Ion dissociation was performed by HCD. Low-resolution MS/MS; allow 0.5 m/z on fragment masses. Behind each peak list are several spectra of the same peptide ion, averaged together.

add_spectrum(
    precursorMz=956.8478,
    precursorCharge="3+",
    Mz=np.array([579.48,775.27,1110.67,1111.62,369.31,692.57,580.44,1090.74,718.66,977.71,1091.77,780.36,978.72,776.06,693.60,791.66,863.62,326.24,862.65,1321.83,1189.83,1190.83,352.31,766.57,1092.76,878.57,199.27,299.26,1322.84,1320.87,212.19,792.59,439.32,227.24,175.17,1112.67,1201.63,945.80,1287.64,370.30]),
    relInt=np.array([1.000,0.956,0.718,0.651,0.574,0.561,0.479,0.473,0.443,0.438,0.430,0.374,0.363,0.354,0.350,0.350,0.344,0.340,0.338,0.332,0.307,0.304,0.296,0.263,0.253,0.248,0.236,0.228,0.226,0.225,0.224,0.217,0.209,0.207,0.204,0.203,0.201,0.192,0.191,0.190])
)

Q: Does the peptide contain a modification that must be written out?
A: No modification to report.

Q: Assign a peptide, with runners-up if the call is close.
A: LVVGTHTSDEAPNNLMVLDAVLPLPPR
Est. probability: 0.99

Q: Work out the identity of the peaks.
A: 175.17: y1, 369.31: y3, 579.48: y5, 692.57: y6, 791.66: y7, 862.65: y8, 977.71: y9, 1090.74: y10, 1189.83: y11, 1320.87: y12, 1110.67: b11, 1321.83: b13, 718.66: b14^2, 775.27: b15^2, 352.31: y3-NH3, 370.30: y3+i, 580.44: y5+i, 792.59: y7+i, 1322.84: b13+i

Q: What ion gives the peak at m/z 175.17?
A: m/z 175.17 is assigned as y1, that is, the last residue (R), charge 1+.

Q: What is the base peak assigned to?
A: m/z 579.48 represents y5, namely the last 5 residues (PLPPR), charge 1+.

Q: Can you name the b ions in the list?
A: b11, b13, b14 and b15.